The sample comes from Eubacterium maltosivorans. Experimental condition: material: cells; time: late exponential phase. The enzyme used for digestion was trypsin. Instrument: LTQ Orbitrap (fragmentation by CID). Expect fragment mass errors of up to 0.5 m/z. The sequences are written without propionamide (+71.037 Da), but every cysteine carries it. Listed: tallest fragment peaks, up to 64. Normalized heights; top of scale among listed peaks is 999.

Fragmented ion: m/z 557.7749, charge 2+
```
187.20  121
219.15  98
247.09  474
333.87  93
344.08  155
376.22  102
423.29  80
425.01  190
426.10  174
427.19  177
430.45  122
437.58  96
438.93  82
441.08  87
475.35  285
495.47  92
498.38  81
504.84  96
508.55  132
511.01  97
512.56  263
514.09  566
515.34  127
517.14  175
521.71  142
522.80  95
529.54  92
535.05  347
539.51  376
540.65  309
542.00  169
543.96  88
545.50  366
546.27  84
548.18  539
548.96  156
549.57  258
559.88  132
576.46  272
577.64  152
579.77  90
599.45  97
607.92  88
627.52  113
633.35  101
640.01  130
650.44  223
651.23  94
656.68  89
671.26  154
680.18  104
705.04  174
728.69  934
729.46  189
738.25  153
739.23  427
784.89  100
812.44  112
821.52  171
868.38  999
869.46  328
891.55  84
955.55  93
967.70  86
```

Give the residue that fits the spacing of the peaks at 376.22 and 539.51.
Gap of 163.29 observed, consistent with residue mass 163.06 for tyrosine (Y).

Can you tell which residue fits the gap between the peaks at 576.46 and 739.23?
The difference is 162.77, which corresponds to tyrosine (Y), residue mass 163.06.

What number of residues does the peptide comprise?
Peptide length = 10 residues.

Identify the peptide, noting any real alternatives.
1. VFEYTGDGVK, 99%

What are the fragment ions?
475.35 -> y5, 576.46 -> y6, 739.23 -> y7, 868.38 -> y8, 508.55 -> y9^2, 247.09 -> b2, 376.22 -> b3, 539.51 -> b4, 812.44 -> b7, 219.15 -> a2

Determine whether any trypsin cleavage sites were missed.
None.

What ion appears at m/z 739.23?
The peak at m/z 739.23 is the ion y7, which here means the last 7 residues (YTGDGVK), charge 1+.

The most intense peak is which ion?
m/z 868.38 is due to y8, that is, the last 8 residues (EYTGDGVK), charge 1+.